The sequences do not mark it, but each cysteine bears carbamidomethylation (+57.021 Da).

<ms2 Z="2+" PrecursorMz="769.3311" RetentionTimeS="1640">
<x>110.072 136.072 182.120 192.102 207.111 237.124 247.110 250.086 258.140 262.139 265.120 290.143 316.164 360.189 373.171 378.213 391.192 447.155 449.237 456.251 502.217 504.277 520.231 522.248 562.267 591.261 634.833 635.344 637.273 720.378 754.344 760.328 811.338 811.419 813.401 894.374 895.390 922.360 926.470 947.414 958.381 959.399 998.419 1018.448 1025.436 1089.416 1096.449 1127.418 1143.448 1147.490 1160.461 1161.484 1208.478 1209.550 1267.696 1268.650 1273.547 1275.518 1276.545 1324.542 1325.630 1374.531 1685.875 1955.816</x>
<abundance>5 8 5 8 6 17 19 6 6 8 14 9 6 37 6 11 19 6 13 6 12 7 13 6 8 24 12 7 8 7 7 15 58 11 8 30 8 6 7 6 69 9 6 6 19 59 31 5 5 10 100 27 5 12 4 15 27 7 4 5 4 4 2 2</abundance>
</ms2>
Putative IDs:
1. YTIAMM[Oxidation]GYAEEDK - 99%
Modified residues: oxidation on M6; Elemental formula: C66H100N14O24S2; Theoretical neutral mass: 1536.6476 Da
Peak identities:
* 237.124 = a2
* 247.110 = b2-H2O
* 262.139 = y2
* 265.120 = b2
* 360.189 = b3-H2O
* 373.171 = y3-H2O
* 449.237 = b4
* 502.217 = y4-H2O
* 520.231 = y4
* 562.267 = b5-H2O
* 591.261 = y5
* 637.273 = y11++
* 760.328 = precursor-H2O++
* 811.338 = y7
* 947.414 = b8
* 958.381 = y8
* 1018.448 = b9
* 1089.416 = y9
* 1143.448 = y10-NH3
* 1147.490 = b10
* 1160.461 = y10
* 1209.550 = y11-CH4SO
* 1273.547 = y11
* 1276.545 = b11

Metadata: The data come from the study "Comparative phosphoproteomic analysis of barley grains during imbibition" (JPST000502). Sample details: organism: Hordeum vulgare; strain: Golden Promise; material: embryo; extract: phosphopeptide enrichment (HAMMOC, titania). Protein cleavage by trypsin. Measurements were performed with TripleTOF 5600 as the instrument.